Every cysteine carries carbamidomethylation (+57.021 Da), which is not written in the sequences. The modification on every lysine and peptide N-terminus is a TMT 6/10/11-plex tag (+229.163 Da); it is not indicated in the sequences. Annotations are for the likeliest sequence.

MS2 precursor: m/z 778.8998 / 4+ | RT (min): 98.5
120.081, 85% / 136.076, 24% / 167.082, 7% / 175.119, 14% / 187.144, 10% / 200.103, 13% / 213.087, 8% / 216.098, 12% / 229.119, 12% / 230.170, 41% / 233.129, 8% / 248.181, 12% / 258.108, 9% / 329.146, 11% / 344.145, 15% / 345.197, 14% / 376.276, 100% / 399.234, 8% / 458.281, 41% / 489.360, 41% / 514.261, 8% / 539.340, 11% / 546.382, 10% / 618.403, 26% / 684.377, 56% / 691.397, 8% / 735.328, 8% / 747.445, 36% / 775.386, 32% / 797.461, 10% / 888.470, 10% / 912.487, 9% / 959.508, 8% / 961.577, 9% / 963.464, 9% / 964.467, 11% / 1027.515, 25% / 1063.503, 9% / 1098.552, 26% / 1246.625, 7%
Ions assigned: 376.276 y1 +K, 489.360 y2 +L, 618.403 y3 +E, 747.445 y4 +E, 961.577 y6 +TI, 345.197 b1 +D, 458.281 b2 +L, 684.377 b4 +PE, 797.461 b5 +L, 912.487 b6 +D, 1027.515 b7 +D, 1098.552 b8 +A, 200.103 int(AQ), 216.098 int(SQ), 229.119 int(LD), 258.108 int(QE), 329.146 int(AQE), 344.145 int(LDD), 120.081 imm(F), 136.076 imm(Y), 230.170 cleaved tag
Peptide: DLPELDDAFAQEASQYETIEELK
Reliability: 0.99
Mods: only the fixed ones; Formula: C132[13C]8H216N28[15N]2O49; Error: +5.1 ppm; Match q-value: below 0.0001; Neutral mass: 3111.570 Da

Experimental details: The sample comes from Synechococcus elongatus PCC 7942 = FACHB-805. The sample: strain: PCC 7942. Proteolysis was carried out with trypsin. The peptides were measured on Q Exactive HF.